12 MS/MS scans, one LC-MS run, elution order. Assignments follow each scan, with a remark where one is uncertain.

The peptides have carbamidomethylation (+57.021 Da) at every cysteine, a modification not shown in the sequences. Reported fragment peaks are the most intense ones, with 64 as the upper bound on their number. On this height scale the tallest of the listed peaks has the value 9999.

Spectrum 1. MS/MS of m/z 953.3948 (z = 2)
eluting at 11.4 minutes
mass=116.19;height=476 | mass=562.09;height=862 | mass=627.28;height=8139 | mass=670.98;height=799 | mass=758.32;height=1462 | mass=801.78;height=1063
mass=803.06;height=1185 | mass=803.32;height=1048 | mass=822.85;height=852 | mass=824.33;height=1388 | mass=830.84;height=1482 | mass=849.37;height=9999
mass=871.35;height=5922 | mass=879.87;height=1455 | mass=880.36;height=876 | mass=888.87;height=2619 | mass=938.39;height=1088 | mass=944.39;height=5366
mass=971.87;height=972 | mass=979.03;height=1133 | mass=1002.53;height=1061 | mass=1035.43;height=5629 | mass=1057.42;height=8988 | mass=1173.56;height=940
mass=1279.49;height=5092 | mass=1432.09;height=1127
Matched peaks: 627.28: b6; 758.32: b15^2+; 803.32: y15^2+; 822.85: b16^2+; 849.37: y8; 871.35: b8; 879.87: b17^2+; 944.39: prec-H2O^2+; 1035.43: y10; 1057.42: b10; 1279.49: y12
Likeliest peptide: GRSPNDEDAN[Deamidated]GTGSRENE 90%

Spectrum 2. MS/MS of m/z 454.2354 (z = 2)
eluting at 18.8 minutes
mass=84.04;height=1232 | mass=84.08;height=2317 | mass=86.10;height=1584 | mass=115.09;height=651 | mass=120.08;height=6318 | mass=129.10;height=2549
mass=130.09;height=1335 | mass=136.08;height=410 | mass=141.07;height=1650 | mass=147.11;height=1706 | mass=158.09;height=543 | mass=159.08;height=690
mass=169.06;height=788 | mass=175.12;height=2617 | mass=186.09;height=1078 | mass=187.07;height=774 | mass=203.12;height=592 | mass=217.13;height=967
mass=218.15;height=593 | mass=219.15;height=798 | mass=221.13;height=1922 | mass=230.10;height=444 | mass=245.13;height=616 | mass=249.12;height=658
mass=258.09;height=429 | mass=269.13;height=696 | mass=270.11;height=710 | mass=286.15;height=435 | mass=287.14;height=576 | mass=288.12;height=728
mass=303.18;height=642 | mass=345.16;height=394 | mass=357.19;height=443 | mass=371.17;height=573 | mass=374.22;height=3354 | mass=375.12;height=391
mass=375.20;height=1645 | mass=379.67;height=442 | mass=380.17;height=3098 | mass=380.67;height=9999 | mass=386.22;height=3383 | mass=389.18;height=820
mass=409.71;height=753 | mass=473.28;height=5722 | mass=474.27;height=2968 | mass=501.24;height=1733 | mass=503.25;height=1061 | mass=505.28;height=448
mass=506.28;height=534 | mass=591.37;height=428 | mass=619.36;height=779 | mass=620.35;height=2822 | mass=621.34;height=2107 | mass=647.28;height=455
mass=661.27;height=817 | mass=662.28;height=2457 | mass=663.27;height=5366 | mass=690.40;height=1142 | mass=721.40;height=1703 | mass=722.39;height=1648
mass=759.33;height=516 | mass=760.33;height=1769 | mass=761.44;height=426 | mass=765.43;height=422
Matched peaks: 84.04: Imm-Q-NH3; 120.08: Imm-F; 158.09: y1-NH3; 159.08: a2; 169.06: b2-H2O; 175.12: y1; 187.07: b2; 270.11: b3-H2O; 286.15: y2-NH3; 288.12: b3; 303.18: y2; 357.19: y3-NH3; 374.22: y3; 409.71: y7-H2O^2+; 473.28: y4; 620.35: y5; 721.40: y6
Likeliest peptide: AN[Deamidated]TFVAQR 85%

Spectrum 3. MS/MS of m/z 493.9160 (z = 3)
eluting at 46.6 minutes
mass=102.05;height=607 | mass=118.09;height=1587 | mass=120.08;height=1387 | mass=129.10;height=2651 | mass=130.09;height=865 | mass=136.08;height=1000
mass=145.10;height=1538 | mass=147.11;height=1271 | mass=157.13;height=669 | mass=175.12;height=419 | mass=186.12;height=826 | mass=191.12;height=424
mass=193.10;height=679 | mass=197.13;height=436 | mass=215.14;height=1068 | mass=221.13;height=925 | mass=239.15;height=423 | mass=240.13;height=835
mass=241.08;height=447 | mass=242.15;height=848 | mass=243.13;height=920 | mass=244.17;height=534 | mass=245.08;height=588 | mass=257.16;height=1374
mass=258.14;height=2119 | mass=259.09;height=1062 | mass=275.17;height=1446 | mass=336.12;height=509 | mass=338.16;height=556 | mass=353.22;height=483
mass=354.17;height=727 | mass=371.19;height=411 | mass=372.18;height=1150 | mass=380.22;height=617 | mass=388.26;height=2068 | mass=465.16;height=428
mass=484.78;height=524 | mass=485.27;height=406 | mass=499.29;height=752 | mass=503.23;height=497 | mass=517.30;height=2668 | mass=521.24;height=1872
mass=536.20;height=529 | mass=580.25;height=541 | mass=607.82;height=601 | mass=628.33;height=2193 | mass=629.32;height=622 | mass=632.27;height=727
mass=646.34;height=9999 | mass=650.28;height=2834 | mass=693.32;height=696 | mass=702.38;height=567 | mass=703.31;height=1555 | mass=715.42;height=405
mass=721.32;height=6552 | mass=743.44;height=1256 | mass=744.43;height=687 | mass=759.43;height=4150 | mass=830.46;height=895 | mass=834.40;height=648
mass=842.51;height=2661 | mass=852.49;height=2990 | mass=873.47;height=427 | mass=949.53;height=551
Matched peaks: 102.05: Imm-E; 129.10: y1-H2O; 130.09: y1-NH3; 136.08: Imm-Y; 147.11: y1; 186.12: b2; 215.14: internal IE-CO; 241.08: internal EE-H2O; 242.15: internal LQ; 243.13: internal IE; 245.08: internal DE; 257.16: y2-H2O; 258.14: y2-NH3; 259.09: internal EE; 275.17: y2; 336.12: internal GYD; 354.17: internal IEE-H2O; 371.19: internal ELQ; 372.18: internal IEE; 380.22: y6^2+; 388.26: y3; 465.16: internal GYDE; 499.29: y4-H2O; 503.23: b5-H2O; 517.30: y4; 521.24: b5; 628.33: y5-H2O; 629.32: y5-NH3; 632.27: b6-H2O; 646.34: y5; 650.28: b6; 693.32: a7; 703.31: b7-H2O; 721.32: b7; 759.43: y6; 830.46: y7; 834.40: b8
Likeliest peptide: GKGYDEAIEELQK 99%

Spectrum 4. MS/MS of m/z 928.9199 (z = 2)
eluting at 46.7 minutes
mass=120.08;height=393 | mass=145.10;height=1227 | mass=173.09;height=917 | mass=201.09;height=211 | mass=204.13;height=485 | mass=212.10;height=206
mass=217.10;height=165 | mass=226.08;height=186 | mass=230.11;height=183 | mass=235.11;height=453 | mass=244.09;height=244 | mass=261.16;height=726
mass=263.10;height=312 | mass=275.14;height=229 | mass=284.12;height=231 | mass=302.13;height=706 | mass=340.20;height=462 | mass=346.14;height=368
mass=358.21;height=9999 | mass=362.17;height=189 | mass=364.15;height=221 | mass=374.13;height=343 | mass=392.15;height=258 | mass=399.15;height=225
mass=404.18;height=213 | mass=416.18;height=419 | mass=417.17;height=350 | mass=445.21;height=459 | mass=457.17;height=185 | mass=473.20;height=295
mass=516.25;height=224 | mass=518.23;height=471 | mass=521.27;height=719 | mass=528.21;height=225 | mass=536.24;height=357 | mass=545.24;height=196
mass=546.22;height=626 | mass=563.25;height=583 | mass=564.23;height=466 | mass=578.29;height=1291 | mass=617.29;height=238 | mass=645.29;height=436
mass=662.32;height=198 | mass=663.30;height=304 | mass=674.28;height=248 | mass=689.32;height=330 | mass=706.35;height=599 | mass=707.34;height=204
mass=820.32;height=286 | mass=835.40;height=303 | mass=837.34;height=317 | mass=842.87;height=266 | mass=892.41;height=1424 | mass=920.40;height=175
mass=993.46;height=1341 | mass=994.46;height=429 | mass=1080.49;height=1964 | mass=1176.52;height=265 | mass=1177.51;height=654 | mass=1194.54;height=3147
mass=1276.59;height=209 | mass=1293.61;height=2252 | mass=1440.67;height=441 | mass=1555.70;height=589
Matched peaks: 120.08: Imm-F; 145.10: a2; 173.09: b2; 201.09: internal AE; 204.13: y2; 212.10: internal PGG; 235.11: internal N[Deamidated]F-CO; 261.16: y3; 263.10: internal N[Deamidated]F; 284.12: b3-H2O; 302.13: b3; 340.20: y4-H2O; 358.21: y4; 362.17: internal N[Deamidated]FV; 374.13: internal EN[Deamidated]F-H2O; 392.15: internal EN[Deamidated]F; 399.15: b4-H2O; 416.18: internal TGEQ; 521.27: y5; 536.24: a5; 546.22: b5-H2O; 564.23: b5; 578.29: y6; 645.29: b6-H2O; 663.30: b6; 689.32: y7-NH3; 706.35: y7; 835.40: y8; 842.87: y16^2+; 892.41: y9; 920.40: prec-NH3^2+; 993.46: y10; 1080.49: y11; 1176.52: y12-H2O; 1177.51: y12-NH3; 1194.54: y12; 1276.59: y13-NH3; 1293.61: y13; 1440.67: y14; 1555.70: y15
Likeliest peptide: TAEN[Deamidated]FVNSTGEQGYPGGK 98%

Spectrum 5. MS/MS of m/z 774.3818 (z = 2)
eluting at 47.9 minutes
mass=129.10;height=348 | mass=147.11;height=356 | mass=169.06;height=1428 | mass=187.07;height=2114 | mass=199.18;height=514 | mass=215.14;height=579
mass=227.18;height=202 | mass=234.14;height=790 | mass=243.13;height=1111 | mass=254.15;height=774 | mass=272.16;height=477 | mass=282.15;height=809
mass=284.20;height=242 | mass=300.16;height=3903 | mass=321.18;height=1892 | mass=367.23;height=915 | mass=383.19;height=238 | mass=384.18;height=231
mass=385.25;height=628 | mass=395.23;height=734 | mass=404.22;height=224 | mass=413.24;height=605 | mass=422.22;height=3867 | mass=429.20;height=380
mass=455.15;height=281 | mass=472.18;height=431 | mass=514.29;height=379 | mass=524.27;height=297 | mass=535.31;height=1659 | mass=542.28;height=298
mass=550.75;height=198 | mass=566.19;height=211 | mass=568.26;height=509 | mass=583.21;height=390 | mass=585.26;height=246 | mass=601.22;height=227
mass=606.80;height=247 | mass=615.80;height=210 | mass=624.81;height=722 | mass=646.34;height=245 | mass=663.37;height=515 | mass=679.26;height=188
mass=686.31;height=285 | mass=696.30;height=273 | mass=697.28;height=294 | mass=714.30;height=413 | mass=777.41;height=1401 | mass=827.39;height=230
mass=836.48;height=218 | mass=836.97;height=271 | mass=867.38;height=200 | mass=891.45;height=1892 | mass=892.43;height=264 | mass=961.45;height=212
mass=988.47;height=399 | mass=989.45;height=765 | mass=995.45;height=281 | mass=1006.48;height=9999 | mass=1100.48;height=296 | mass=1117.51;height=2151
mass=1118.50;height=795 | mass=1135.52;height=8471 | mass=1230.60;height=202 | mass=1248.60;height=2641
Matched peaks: 129.10: y1-H2O; 147.11: y1; 169.06: b2-H2O; 187.07: b2; 199.18: internal LL-CO; 215.14: internal IT; 227.18: internal LL; 234.14: y2; 243.13: internal LE; 272.16: a3; 282.15: b3-H2O; 284.20: internal GLL; 300.16: b3; 321.18: y3; 385.25: a4; 395.23: b4-H2O; 404.22: y4-H2O; 413.24: b4; 422.22: y4; 514.29: a5; 524.27: b5-H2O; 535.31: y5; 542.28: b5; 615.80: y11-H2O^2+; 624.81: y11^2+; 646.34: y6-NH3; 663.37: y6; 777.41: y7; 867.38: b8-H2O; 891.45: y8; 988.47: y9-H2O; 989.45: y9-NH3; 995.45: b9-H2O; 1006.48: y9; 1117.51: y10-H2O; 1118.50: y10-NH3; 1135.52: y10; 1230.60: y11-H2O; 1248.60: y11
Likeliest peptide: EGLLEN[Deamidated]NNQITSSK 60%; EGLLENN[Deamidated]NQITSSK 35%
Positional isomers that this scan does not fully resolve.

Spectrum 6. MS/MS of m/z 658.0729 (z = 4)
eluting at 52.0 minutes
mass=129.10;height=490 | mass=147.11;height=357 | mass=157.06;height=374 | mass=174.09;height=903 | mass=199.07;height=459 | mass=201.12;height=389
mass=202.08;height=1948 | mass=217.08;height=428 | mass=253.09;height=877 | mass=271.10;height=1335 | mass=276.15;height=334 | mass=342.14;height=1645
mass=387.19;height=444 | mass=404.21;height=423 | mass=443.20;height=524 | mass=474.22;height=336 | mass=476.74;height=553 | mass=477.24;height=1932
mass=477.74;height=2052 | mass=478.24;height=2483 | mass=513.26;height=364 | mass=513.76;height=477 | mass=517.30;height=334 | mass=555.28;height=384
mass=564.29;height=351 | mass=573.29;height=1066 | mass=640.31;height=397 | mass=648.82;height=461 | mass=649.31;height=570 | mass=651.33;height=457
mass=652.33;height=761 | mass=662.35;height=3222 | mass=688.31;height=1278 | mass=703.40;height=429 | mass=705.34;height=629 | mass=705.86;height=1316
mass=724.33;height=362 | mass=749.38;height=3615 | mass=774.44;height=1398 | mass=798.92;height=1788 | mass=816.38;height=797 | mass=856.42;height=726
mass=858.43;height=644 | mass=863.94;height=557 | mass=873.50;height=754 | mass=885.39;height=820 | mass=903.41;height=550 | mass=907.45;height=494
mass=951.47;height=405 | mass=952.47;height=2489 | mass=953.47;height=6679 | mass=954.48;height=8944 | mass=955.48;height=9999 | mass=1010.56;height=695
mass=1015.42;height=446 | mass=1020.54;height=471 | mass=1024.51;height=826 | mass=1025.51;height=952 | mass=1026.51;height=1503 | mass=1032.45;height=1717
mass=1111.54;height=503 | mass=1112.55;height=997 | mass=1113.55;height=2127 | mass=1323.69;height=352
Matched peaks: 129.10: y1-H2O; 147.11: y1; 276.15: y2; 387.19: y3-NH3; 404.21: y3; 443.20: b8-H2O^2+; 474.22: b4; 517.30: y4; 555.28: b5-H2O; 573.29: b5; 662.35: y12^2+; 688.31: b6; 703.40: y6; 705.86: y13^2+; 749.38: y14^2+; 774.44: y7; 798.92: y15^2+; 816.38: b7; 873.50: y8; 885.39: b8-H2O; 903.41: b8; 1010.56: y9; 1015.42: b9-NH3; 1032.45: b9; 1323.69: y12
Likeliest peptide: KDETVDQSEVSSPSEHVASVIQEK with an M+1 precursor 99%

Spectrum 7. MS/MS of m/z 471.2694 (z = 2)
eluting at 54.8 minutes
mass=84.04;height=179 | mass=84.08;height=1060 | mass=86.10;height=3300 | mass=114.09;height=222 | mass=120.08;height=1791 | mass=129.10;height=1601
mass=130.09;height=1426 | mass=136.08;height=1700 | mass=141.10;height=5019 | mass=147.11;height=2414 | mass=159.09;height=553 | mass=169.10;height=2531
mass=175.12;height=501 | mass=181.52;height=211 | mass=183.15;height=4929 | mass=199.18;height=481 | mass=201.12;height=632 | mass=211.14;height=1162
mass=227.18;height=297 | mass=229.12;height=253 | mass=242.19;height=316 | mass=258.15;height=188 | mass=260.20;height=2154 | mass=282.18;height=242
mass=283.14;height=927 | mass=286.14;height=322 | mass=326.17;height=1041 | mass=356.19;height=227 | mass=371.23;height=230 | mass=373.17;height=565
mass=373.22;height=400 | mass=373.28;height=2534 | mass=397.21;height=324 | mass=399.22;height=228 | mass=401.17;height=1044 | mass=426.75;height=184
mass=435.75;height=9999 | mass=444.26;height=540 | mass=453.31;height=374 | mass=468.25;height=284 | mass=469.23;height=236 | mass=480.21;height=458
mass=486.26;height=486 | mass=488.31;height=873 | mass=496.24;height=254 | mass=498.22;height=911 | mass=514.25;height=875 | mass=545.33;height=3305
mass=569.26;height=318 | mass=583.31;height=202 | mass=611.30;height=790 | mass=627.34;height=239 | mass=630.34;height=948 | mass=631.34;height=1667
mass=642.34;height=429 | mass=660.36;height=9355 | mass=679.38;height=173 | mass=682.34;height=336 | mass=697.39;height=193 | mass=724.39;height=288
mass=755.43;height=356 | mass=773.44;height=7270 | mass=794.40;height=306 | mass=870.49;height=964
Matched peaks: 84.08: Imm-K-NH3; 86.10: Imm-L/I; 129.10: y1-H2O; 130.09: y1-NH3; 141.10: a2; 147.11: y1; 169.10: b2; 183.15: internal PI-CO; 199.18: internal LL-CO; 201.12: internal ID-CO; 211.14: internal PI; 227.18: internal LL; 229.12: internal ID; 242.19: y2-H2O; 260.20: y2; 282.18: b3; 286.14: internal IDG; 326.17: internal PID; 373.28: y3; 397.21: b4; 399.22: internal GN[Deamidated]LL; 401.17: internal IDGN[Deamidated]; 426.75: y8-H2O^2+; 435.75: y8^2+; 488.31: y4; 498.22: internal PIDGN[Deamidated]; 545.33: y5; 569.26: b6; 611.30: internal PIDGN[Deamidated]L; 642.34: y6-H2O; 660.36: y6; 682.34: b7; 755.43: y7-H2O; 773.44: y7; 870.49: y8
Likeliest peptide: APIDGN[Deamidated]LLK 99%

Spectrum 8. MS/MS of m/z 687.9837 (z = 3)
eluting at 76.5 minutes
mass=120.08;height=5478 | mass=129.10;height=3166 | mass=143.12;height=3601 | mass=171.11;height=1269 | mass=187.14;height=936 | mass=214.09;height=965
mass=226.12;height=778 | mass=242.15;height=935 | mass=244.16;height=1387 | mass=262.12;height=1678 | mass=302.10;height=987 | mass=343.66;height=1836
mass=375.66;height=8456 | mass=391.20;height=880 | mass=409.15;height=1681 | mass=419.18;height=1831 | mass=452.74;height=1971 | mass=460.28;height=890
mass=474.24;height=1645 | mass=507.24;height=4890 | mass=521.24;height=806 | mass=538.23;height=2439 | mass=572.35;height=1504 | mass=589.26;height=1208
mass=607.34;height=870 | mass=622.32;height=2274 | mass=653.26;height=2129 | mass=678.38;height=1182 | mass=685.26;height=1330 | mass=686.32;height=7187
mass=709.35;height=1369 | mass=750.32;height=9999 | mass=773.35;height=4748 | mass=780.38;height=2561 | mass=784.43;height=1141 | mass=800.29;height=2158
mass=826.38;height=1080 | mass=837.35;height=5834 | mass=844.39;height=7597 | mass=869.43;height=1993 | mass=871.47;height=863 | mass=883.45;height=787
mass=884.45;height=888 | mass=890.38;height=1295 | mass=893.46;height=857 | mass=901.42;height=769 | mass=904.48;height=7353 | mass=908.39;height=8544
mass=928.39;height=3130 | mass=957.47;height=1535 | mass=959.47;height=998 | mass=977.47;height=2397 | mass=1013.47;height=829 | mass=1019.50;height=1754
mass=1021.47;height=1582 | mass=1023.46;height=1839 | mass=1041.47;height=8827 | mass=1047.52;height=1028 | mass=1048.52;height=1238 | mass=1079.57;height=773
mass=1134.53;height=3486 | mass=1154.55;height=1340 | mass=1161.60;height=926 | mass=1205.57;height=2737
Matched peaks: 120.08: Imm-F; 129.10: y1-H2O; 244.16: y2; 262.12: b3; 375.66: y6^2+; 391.20: internal FDK; 409.15: b4; 419.18: y7^2+; 521.24: b9^2+; 538.23: y4; 653.26: y5; 685.26: b6; 750.32: y6; 800.29: b7; 837.35: y7; 890.38: y8-H2O; 908.39: y8; 928.39: b8; 977.47: b9-CH4SO; 1013.47: a9; 1021.47: y9; 1023.46: b9-H2O; 1041.47: b9; 1154.55: b10; 1161.60: b11-CH4SO
Likeliest peptide: GGFM[Oxidation]EFDKLIASPDMM[Dioxidation]PK 65%; GGFM[Oxidation]EFDKLIASPDM[Dioxidation]MPK 25%
Positional isomers that this scan does not fully resolve.

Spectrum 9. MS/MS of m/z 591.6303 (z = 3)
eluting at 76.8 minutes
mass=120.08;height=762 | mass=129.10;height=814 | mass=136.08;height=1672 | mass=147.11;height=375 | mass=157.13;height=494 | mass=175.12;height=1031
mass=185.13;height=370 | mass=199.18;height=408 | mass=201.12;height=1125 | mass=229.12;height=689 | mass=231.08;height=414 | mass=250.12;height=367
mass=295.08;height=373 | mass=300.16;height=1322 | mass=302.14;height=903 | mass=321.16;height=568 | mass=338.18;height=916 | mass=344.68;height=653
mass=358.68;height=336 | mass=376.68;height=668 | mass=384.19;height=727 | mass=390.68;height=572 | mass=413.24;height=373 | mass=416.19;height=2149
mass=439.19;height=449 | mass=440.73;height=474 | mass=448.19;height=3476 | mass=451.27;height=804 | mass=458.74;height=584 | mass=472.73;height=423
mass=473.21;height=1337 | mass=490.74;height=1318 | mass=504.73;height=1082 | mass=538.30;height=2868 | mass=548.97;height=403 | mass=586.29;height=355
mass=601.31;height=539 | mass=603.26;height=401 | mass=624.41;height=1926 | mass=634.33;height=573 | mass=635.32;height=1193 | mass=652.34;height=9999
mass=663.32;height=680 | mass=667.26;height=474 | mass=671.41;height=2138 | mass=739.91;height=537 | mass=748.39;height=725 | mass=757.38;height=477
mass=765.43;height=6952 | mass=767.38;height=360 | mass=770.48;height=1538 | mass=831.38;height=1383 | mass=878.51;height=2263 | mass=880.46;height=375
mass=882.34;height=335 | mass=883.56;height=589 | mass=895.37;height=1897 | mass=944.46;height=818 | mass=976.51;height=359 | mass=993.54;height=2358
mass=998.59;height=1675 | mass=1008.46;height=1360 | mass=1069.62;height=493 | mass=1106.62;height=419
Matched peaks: 136.08: Imm-Y; 175.12: y1; 201.12: internal SL; 229.12: internal ID; 321.16: y2-NH3; 338.18: y2; 390.68: b6^2+; 439.19: b7-H2O^2+; 448.19: b7^2+; 451.27: y3; 504.73: b8^2+; 538.30: y4; 634.33: y5-H2O; 635.32: y5-NH3; 652.34: y5; 667.26: b5; 765.43: y6; 831.38: b7-CH4SO; 878.51: y7; 895.37: b7; 944.46: b8-CH4SO; 976.51: y8-NH3; 993.54: y8; 1008.46: b8; 1106.62: y9
Likeliest peptide: M[Oxidation]M[Dioxidation]KPMIDILNSLYR 40%; MM[Oxidation]KPM[Dioxidation]IDILNSLYR 25%; M[Oxidation]MKPM[Dioxidation]IDILNSLYR 25%
Positional isomers that this scan does not fully resolve.

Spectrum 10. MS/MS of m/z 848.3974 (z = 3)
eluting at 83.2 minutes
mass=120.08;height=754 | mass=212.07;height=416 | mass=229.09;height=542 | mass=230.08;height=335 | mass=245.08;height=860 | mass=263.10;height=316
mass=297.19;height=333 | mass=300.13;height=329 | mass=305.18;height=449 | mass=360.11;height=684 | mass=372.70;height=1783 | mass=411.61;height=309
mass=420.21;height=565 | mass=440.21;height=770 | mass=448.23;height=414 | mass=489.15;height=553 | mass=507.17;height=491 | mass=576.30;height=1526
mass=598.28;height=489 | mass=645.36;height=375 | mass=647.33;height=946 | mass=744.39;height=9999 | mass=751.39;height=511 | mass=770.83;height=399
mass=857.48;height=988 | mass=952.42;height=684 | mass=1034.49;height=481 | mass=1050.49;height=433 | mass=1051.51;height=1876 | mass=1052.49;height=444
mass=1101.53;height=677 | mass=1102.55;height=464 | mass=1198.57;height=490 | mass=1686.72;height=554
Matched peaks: 120.08: Imm-F; 212.07: b2-NH3; 229.09: b2; 245.08: internal DE; 263.10: internal FD; 300.13: b3; 305.18: y3; 360.11: internal DED; 372.70: y8^2+; 420.21: y4; 440.21: internal PAGVD; 489.15: internal DEDE; 576.30: y6; 647.33: y7; 744.39: y8; 770.83: b14-NH3^2+; 857.48: y9; 952.42: b9; 1034.49: b10-NH3; 1051.51: b10; 1101.53: y11; 1198.57: b11; 1686.72: b15
Likeliest peptide: NNAGFPHN[Deamidated]VVFDEDEIPAGVDASK 90%

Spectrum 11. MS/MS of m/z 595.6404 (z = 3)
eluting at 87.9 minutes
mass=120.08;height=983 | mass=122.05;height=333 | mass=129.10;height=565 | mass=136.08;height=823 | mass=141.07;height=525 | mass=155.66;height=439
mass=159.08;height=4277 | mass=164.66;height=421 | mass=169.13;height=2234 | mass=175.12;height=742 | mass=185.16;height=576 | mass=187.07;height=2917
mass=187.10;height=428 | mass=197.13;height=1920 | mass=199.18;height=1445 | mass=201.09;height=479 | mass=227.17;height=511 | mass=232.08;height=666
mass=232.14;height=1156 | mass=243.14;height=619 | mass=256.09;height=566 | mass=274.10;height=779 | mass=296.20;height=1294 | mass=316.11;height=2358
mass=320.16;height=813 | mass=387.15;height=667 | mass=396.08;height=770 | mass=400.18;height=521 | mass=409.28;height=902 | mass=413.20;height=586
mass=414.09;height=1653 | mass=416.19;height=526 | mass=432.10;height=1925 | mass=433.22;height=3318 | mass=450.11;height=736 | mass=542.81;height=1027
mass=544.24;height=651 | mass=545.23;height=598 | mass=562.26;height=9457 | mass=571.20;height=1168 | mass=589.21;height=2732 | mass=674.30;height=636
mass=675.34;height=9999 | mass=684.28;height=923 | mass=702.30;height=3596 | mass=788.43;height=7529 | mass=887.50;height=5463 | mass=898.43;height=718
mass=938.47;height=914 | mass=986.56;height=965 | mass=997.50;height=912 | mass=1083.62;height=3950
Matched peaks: 159.08: a2; 169.13: internal PV-CO; 175.12: y1; 187.07: b2; 197.13: internal PV; 199.18: internal LI-CO; 227.17: internal LI; 232.14: y2; 243.14: internal IE; 256.09: internal ASD-H2O; 274.10: internal ASD; 296.20: internal PVV; 316.11: b3; 387.15: b4; 409.28: internal IPVV; 413.20: internal SDIP; 416.19: y4-NH3; 433.22: y4; 544.24: y5-H2O; 545.23: y5-NH3; 562.26: y5; 571.20: b6-H2O; 589.21: b6; 674.30: a7; 675.34: y6; 684.28: b7-H2O; 702.30: b7; 788.43: y7; 887.50: y8; 898.43: b9; 986.56: y9; 997.50: b10; 1083.62: y10
Likeliest peptide: DAQ[Deamidated]ASDIPVVLIENSGR 99%

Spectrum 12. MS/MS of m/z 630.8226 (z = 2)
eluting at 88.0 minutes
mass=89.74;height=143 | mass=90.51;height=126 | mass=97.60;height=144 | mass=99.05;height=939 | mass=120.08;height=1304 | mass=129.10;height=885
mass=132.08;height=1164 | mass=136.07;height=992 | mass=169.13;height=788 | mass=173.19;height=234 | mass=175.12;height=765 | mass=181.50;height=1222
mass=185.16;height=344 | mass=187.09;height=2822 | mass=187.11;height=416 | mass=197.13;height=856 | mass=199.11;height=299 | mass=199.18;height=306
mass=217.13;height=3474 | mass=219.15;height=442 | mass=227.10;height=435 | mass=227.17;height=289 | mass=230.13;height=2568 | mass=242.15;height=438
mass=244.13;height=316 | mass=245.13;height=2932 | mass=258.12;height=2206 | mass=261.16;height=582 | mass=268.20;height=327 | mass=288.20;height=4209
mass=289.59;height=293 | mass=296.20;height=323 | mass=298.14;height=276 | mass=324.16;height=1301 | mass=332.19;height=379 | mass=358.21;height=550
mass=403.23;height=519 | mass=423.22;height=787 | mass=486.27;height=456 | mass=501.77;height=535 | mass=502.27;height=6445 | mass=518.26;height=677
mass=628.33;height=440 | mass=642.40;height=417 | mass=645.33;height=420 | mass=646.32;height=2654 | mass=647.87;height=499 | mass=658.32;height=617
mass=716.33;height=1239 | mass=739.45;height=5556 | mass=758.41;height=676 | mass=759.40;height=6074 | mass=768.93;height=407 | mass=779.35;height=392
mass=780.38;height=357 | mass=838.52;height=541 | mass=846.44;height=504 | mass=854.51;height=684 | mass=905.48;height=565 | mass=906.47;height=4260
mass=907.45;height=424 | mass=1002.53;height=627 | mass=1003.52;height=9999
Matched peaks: 120.08: Imm-F; 175.12: y1; 217.13: internal PF-CO; 230.13: a2; 245.13: internal PF; 258.12: b2; 288.20: y2; 358.21: internal PFL; 403.23: y3; 486.27: internal PFLQ; 502.27: y8^2+; 518.26: y4; 646.32: y5; 716.33: internal PFLQN[Deamidated]D; 759.40: y6; 906.47: y7; 1003.52: y8
Likeliest peptide: AWPFLQN[Deamidated]DLR 95%

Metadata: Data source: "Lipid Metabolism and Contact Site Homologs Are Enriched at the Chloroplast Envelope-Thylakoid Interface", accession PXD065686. The sample under study is from Lathyrus oleraceus. Conditions of this sample: material: chloroplast membrane fraction; extract: sucrose gradient membrane fraction, in-gel tryptic digest. The peptides result from digestion with trypsin. Instrument of acquisition: Orbitrap Eclipse.